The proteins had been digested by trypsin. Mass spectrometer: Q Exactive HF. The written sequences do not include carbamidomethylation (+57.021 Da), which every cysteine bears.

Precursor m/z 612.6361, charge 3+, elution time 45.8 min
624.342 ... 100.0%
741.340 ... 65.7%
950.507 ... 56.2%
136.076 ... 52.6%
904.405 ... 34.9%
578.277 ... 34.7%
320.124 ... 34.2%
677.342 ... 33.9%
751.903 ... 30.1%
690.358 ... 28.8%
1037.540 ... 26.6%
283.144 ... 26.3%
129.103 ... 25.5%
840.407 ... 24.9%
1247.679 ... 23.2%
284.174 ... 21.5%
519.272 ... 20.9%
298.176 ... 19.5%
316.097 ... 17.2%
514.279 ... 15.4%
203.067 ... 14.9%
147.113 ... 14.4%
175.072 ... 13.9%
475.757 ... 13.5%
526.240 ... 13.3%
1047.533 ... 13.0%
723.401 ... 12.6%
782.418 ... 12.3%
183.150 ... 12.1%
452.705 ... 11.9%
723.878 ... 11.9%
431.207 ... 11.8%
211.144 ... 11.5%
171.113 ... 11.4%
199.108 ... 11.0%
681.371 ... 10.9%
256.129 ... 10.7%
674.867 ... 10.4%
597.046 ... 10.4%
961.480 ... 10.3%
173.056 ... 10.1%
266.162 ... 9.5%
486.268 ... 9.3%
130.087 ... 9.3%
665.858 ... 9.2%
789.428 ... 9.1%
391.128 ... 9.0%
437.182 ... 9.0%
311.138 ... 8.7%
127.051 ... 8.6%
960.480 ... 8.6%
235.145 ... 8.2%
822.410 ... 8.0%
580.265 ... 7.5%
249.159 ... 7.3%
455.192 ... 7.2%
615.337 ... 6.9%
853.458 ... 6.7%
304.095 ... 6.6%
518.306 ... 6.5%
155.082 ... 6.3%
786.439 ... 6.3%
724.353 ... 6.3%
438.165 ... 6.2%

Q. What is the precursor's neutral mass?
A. Evaluating 3 × (m/z − 1.00728) gives 1834.886 Da.

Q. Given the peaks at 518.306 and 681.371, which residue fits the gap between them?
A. Subtraction gives 163.065, which matches the residue mass of tyrosine (Y) (163.063).

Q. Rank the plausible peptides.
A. DSMGPTPLSPATYTNRK, probability 99%

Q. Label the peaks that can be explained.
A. y11++ 624.342, y8 950.507, immonium Y 136.076, y14++ 751.903, y9 1037.540, y1-H2O 129.103, y11 1247.679, y9++ 519.272, internal PLS 298.176, b3-H2O 316.097, b2 203.067, y1 147.113, a2 175.072, y8++ 475.757, y6 782.418, internal PL-CO 183.150, internal PL 211.144, internal PT-CO 171.113, internal PT 199.108, y5 681.371, internal GPT 256.129, y12++ 674.867, y1-NH3 130.087, y12-H2O++ 665.858, b4 391.128, y11-H2O++ 615.337, y7 853.458, y4 518.306, internal GP 155.082
Likely co-fragmented peptide: GDFYYFM(+15.99)HK (2+), giving b2 173.056, y2 284.174, b3 320.124, y3 431.207, y4 578.277, y5 741.340, y6 904.405